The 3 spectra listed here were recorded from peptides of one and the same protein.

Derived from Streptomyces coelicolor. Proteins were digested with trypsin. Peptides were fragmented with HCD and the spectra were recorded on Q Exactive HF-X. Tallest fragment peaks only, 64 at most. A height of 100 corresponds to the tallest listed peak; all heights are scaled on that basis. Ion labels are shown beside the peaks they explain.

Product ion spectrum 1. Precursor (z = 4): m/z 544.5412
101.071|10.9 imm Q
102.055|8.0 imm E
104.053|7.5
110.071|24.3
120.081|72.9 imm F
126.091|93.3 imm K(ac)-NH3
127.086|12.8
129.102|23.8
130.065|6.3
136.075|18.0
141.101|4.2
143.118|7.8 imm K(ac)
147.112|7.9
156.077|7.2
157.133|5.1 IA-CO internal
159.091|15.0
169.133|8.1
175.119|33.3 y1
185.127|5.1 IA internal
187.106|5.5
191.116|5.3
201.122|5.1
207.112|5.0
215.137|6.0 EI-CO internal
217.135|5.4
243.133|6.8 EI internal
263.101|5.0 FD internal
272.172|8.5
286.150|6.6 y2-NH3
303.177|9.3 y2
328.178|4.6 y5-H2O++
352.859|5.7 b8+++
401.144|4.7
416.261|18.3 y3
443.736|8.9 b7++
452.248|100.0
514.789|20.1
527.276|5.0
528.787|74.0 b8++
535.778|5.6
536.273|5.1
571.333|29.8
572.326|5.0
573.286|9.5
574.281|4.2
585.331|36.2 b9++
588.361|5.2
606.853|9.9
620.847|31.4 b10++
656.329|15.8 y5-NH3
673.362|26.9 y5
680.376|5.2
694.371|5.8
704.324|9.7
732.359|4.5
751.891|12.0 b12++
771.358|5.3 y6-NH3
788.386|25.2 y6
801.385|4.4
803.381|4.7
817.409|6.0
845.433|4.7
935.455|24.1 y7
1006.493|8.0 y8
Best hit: RRPNQSFK(+42.01)IAFDQEIQR 99%

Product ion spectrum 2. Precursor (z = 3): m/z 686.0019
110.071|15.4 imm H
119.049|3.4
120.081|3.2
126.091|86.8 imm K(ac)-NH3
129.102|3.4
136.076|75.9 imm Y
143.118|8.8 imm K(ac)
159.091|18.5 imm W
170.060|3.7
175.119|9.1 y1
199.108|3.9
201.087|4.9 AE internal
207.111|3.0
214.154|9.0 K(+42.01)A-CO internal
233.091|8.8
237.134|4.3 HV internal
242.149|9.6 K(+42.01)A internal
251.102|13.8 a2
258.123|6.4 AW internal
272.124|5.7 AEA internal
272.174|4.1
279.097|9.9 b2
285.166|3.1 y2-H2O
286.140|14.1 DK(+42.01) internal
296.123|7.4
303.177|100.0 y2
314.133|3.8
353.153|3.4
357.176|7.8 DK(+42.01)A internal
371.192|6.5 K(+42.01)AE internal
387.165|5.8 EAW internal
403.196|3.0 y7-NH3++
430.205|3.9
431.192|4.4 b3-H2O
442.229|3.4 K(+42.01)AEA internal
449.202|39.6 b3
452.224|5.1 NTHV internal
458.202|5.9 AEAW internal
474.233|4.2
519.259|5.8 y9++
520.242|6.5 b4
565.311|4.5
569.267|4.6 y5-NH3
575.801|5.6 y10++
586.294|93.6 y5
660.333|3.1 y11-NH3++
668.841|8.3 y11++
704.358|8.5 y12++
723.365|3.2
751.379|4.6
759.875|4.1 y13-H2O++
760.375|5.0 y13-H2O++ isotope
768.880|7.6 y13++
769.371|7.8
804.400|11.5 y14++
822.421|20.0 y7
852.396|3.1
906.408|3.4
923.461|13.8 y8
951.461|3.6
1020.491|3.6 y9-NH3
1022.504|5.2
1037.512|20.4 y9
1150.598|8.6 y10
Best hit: YDK(+42.01)AEAWINTHVPADQR 99%

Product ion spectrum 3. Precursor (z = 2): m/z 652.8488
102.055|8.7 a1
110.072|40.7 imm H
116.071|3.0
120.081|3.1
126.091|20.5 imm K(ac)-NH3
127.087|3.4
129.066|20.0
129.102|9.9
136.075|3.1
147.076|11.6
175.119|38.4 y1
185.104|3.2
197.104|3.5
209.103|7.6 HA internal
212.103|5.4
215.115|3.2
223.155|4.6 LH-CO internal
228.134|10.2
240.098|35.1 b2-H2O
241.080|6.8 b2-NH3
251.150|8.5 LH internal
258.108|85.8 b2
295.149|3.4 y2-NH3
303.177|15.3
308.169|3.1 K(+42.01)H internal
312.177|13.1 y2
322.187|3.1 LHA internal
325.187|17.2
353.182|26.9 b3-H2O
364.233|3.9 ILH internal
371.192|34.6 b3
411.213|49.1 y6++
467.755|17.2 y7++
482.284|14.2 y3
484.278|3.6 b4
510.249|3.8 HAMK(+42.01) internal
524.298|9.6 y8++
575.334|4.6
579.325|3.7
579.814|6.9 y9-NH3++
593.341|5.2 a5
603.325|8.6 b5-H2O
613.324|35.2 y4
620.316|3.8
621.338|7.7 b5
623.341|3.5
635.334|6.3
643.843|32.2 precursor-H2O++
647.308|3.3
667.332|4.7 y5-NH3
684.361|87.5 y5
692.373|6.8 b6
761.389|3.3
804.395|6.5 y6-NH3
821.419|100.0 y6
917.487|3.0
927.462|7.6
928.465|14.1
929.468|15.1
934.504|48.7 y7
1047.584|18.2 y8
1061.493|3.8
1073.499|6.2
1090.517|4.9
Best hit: EQILHAMK(+42.01)HR 99%

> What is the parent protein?
Lysine--tRNA ligase (lysS, Q9X895).

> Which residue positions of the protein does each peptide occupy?
EQILHAMKHR (155-164), RRPNQSFKIAFDQEIQR (355-371), YDKAEAWINTHVPADQR (456-472).

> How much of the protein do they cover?
The sequence coverage is 44 of 580 residues, equal to 8%.